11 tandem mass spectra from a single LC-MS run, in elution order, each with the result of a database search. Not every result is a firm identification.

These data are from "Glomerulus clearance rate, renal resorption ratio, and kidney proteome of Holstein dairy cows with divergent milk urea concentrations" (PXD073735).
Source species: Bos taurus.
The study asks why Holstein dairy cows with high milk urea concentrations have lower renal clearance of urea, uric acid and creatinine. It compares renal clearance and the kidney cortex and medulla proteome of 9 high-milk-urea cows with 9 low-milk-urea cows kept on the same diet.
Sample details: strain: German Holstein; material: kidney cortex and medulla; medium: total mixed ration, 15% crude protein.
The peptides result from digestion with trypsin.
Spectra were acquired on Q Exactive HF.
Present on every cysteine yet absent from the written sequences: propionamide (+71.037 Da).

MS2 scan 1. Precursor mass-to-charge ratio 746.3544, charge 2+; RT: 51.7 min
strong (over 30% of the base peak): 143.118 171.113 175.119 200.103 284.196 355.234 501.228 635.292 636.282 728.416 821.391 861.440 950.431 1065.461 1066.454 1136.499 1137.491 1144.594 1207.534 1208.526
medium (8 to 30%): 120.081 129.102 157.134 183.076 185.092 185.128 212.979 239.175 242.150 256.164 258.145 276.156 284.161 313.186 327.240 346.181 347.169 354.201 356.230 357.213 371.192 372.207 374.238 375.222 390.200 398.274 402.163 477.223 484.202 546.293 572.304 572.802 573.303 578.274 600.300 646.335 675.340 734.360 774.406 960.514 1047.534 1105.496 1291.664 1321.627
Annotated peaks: no ion series assigned
Possible identities: no confident match

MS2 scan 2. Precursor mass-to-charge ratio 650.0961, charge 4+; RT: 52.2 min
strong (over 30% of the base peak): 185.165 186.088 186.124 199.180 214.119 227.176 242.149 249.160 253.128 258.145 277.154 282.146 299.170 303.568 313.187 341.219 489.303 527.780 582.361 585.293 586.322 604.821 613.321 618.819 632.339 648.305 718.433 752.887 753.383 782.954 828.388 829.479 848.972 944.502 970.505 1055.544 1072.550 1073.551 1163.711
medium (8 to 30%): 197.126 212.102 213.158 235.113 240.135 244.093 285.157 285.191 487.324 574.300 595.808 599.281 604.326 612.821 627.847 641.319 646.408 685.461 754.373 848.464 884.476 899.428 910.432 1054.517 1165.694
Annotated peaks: {"487.324": "y(4)", "685.461": "y(6) +VV", "1163.711": "y(11)", "582.361": "y(11)++", "646.408": "y(12)++ +K", "718.433": "y(14)++ +SG", "782.954": "y(15)++ +E", "848.464": "y(16)++ +M", "242.149": "b(3) +AVA", "313.187": "b(4) +A", "585.293": "b(8)", "828.388": "b(11) +AGD", "899.428": "b(12) +A", "1054.517": "b(24)++", "258.145": "y(2)-NH3", "285.191": "y(5)-NH3++", "186.088": "internal GGA", "214.119": "internal AAA", "244.093": "internal AGD", "341.219": "internal LVQ", "848.972": "y(16)++ iso1"}
Possible identities:
1. AVAAASGGAGDAMESGKPGPVQVVLVQK selected as M+3	high, 90%
PTMs: none
Share of listed intensity explained: 30%
Bonds covered: 11 of 27

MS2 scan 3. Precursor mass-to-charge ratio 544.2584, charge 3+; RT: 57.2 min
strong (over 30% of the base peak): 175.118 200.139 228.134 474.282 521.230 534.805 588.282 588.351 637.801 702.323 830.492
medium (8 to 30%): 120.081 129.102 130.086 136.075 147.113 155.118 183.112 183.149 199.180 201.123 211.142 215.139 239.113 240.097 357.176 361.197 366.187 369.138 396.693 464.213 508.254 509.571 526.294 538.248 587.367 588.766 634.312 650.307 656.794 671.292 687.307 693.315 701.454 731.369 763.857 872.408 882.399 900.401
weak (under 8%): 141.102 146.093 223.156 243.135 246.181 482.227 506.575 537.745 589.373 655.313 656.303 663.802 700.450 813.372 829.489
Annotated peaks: no ion series assigned
Possible identities: no confident match

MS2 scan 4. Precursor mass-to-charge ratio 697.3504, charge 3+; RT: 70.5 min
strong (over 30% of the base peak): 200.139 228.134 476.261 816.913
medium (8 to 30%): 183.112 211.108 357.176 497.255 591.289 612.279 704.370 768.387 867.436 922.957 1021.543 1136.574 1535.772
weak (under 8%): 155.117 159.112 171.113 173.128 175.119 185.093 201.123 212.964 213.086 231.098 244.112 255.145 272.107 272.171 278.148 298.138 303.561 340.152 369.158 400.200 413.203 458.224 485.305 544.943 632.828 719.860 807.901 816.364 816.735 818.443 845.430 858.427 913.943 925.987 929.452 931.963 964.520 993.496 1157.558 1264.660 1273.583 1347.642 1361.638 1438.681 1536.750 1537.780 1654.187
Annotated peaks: {"175.119": "y(1) +R", "272.171": "y(2) +P", "476.261": "y(4) +GF", "591.289": "y(5) +D", "704.370": "y(6) +L", "964.520": "y(8) +FL", "1021.543": "y(9) +G", "1136.574": "y(10) +N[+0.9840]", "1264.660": "y(11) +K", "719.860": "y(12)++ +C", "1535.772": "y(13) +P", "768.387": "y(13)++", "816.913": "y(14)++ +P", "867.436": "y(15)++ +T", "931.963": "y(16)++ +E", "228.134": "b(2) +NL", "357.176": "b(3) +E", "458.224": "b(4) +T", "1273.583": "b(11)", "807.901": "b(14)++ +LLD", "255.145": "y(2)-NH3", "858.427": "y(15)-H2O++", "922.957": "y(16)-H2O++", "211.108": "b(2)-NH3", "340.152": "b(3)-NH3", "200.139": "a(2)", "213.086": "internal ET-H2O", "231.098": "internal ET", "244.112": "internal PC-CO", "272.107": "internal PC", "369.158": "internal PPC", "400.200": "internal PCK", "497.255": "internal PPCK", "612.279": "internal PPCKN[+0.9840]"}
Possible identities:
1. NLETPPCKN[+0.9840]GFLLDGFPR	very high, 99%
PTMs: deamidation on N9
Error: -0.4 ppm
Share of listed intensity explained: 81%
Bonds covered: 15 of 17

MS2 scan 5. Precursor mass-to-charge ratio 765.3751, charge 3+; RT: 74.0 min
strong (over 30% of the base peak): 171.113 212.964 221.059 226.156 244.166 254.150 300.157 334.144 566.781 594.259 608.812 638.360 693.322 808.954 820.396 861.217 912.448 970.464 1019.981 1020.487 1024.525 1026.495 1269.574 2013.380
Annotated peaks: {"594.259": "y(5)", "693.322": "y(6) +V", "1024.525": "y(9) +FLA", "1019.981": "y(19)++", "254.150": "b(3) +GPV", "226.156": "a(3)", "300.157": "internal DLA", "1020.487": "y(19)++ iso1"}
Possible identities:
1. GPVTDLAFSHDGAFLAVCDASK selected as M+2	low, 60%
2. none of these	low, 40%

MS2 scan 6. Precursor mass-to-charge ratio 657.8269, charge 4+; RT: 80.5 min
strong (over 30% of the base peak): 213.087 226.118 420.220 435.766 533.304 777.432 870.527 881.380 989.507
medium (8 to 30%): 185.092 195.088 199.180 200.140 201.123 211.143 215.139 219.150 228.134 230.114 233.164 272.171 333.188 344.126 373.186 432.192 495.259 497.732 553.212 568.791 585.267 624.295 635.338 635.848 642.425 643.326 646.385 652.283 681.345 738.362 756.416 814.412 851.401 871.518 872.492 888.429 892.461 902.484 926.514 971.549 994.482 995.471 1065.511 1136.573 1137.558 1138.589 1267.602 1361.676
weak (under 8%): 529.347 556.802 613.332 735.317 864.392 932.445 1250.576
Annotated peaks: {"333.188": "y(3) +ASR", "420.220": "y(4) +S", "533.304": "y(5) +L", "646.385": "y(6) +I", "777.432": "y(7) +M", "892.461": "y(8) +D", "989.507": "y(9) +P", "495.259": "y(9)++", "1136.573": "y(10) +F", "568.791": "y(10)++", "1361.676": "y(12) +PQ", "681.345": "y(12)++", "195.088": "b(2) +GH", "553.212": "b(5) +N[+0.9840]GW", "652.283": "b(6) +V", "881.380": "b(8) +TQ", "994.482": "b(9) +I", "497.732": "b(9)++", "1065.511": "b(10) +A", "1267.602": "b(12) +TT", "735.317": "b(7)-H2O", "432.192": "b(8)-H2O++", "1250.576": "b(12)-NH3", "738.362": "b(14)-NH3++", "185.092": "internal PD-CO", "201.123": "internal VT", "213.087": "internal PD", "226.118": "internal PQ", "230.114": "internal TQ", "344.126": "internal PDM", "373.186": "internal PQF", "585.267": "internal PQFPD"}
Possible identities:
1. GHN[+0.9840]GWVTQIATTPQFPDMILSASR	high, 95%
PTMs: deamidation on N3
Error: -0.7 ppm
Share of listed intensity explained: 63%
Bonds covered: 15 of 23

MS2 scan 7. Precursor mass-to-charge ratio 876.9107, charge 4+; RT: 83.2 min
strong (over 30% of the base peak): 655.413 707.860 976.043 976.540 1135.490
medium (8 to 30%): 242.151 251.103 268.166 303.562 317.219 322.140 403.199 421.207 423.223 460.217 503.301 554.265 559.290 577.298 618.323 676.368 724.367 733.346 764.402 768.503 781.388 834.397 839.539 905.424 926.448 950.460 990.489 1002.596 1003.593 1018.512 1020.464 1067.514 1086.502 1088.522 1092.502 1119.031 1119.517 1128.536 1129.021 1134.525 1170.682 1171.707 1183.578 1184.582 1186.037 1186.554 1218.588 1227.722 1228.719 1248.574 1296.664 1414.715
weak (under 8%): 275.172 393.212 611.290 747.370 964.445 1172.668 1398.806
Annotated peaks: {"317.219": "y(3) +GIK", "503.301": "y(4) +W", "618.323": "y(5) +D", "733.346": "y(6) +D", "834.397": "y(7) +T", "905.424": "y(8) +A", "1020.464": "y(9) +D", "1135.490": "y(10) +D", "1248.574": "y(11) +L", "1092.502": "y(28)+++", "926.448": "b(16)++", "990.489": "b(17)++ +Q", "1184.582": "b(20)++ +CTL", "1119.517": "b(29)+++", "1119.031": "b(19)-H2O++"}
Possible identities:
1. NLSQILSDREEIAHNMQCTLDDATDDWGIK selected as M+2	high, 90%
PTMs: only the fixed ones
Share of listed intensity explained: 24%
Bonds covered: 13 of 29

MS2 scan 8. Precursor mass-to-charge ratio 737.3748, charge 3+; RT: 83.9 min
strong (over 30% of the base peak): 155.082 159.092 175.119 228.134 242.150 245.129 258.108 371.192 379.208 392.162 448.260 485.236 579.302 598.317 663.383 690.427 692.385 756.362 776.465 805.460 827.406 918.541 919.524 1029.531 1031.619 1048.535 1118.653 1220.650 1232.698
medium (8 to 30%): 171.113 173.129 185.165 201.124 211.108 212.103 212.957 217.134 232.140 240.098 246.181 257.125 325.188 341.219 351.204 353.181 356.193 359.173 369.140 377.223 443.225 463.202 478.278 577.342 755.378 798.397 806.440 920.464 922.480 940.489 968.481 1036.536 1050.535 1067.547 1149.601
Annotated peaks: {"246.181": "y(2) +VK", "377.223": "y(3) +M", "448.260": "y(4) +A", "579.302": "y(5) +M", "692.385": "y(6) +I", "805.460": "y(7) +I", "1149.601": "y(10) +TEN", "1220.650": "y(11) +A", "228.134": "b(2) +VQ", "356.193": "b(3) +Q", "485.236": "b(4) +E", "598.317": "b(5) +L", "211.108": "b(2)-NH3", "341.219": "internal NII", "353.181": "internal QEL-H2O", "371.192": "internal QEL", "392.162": "internal PFM[+15.9949]", "463.202": "internal PFM[+15.9949]A"}
Possible identities:
1. VQQELPFM[+15.9949]ATENIIMAMVK selected as M+1	high, 95%
PTMs: oxidation on M8
Share of listed intensity explained: 35%
Bonds covered: 12 of 18

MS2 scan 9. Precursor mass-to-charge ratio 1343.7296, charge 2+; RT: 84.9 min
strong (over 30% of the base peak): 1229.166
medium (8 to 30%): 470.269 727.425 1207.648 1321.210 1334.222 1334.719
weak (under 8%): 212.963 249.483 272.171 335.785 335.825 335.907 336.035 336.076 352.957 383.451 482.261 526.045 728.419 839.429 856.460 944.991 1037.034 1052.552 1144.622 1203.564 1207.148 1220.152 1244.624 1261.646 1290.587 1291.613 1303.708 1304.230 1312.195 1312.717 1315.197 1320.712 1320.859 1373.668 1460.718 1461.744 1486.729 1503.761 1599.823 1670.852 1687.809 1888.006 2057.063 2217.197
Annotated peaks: {"272.171": "y(2) +PR", "470.269": "y(4) +PT", "727.425": "y(6) +TR", "856.460": "y(7) +E", "1261.646": "y(10) +YLE", "1503.761": "y(12) +IE", "1888.006": "y(16)", "1037.034": "y(18)++ +GQ", "1229.166": "y(22)++", "1207.648": "b(22)++", "839.429": "y(7)-NH3", "1244.624": "y(10)-NH3", "1373.668": "y(11)-NH3", "1486.729": "y(12)-NH3", "1599.823": "y(13)-NH3", "1670.852": "y(14)-NH3", "1220.152": "y(22)-H2O++", "482.261": "b(5)-H2O", "1052.552": "b(11)-NH3", "1334.222": "prec-H2O++", "1334.719": "prec-NH3++"}
Possible identities:
1. IDGITIGQSLAIIEYLEETRPTPR selected as M+1	high, 90%
PTMs: none
Share of listed intensity explained: 64%
Bonds covered: 9 of 23

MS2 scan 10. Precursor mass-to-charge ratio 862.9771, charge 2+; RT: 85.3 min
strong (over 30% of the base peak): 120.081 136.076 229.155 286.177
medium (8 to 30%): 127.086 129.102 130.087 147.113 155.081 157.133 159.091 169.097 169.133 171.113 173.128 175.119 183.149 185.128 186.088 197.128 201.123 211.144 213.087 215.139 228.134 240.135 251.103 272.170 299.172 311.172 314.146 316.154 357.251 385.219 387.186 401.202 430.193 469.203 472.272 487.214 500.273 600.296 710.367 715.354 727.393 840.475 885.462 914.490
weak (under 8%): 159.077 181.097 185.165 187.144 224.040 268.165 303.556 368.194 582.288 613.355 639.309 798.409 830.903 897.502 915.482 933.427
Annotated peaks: {"229.155": "y(2) +PL", "715.354": "y(8)", "885.462": "y(10) +GI", "185.128": "b(2) +AI", "286.177": "b(3) +T", "401.202": "b(4) +D", "500.273": "b(5) +V", "613.355": "b(6) +I", "727.393": "b(7) +N", "840.475": "b(8) +I", "897.502": "b(9) +G", "211.144": "y(2)-H2O", "268.165": "b(3)-H2O", "710.367": "b(7)-NH3", "157.133": "a(2)", "472.272": "a(5)", "228.134": "internal GIG"}
Possible identities:
1. AITDVINIGIGGSDLGPL	very high, 99%
PTMs: none
Error: +2.3 ppm
Share of listed intensity explained: 34%
Bonds covered: 10 of 17
Cleavage: one end was not made by the enzyme

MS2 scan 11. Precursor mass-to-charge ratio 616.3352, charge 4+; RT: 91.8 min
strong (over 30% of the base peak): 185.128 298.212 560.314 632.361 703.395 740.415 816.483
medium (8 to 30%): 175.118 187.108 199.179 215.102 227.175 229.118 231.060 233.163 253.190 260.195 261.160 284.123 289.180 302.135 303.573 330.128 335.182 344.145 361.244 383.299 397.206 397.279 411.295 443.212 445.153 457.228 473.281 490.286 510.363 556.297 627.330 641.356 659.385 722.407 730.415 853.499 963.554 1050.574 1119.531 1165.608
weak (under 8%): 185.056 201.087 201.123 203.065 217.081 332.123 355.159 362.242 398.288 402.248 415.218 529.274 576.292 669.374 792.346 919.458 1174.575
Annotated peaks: {"260.195": "y(2) +LK", "361.244": "y(3) +T", "490.286": "y(4) +E", "632.361": "y(6) +AA", "703.395": "y(7) +A", "816.483": "y(8) +L", "963.554": "y(9) +F", "1050.574": "y(10) +S", "1165.608": "y(11) +D", "185.128": "b(2) +IA", "298.212": "b(3) +I", "411.295": "b(4) +I", "510.363": "b(5) +V", "740.415": "b(7) +DD", "853.499": "b(8) +I", "722.407": "b(7)-H2O", "383.299": "a(4)", "185.056": "internal DS-H2O", "187.108": "internal VD-CO", "199.179": "internal II-CO", "201.087": "internal AE", "201.123": "internal DI-CO", "203.065": "internal DS", "215.102": "internal VD", "227.175": "internal II", "229.118": "internal DI", "231.060": "internal DD", "233.163": "internal FL-CO", "261.160": "internal FL", "284.123": "internal VDS-H2O", "302.135": "internal VDS", "330.128": "internal VDD", "344.145": "internal DDI", "397.279": "internal AIIV", "415.218": "internal AETL", "443.212": "internal IVDD", "445.153": "internal DDVD", "457.228": "internal DDII"}
Possible identities:
1. IAIIVDDIIDDVDSFLAAAETLK selected as M+2	very high, 99%
PTMs: none
Share of listed intensity explained: 70%
Bonds covered: 15 of 22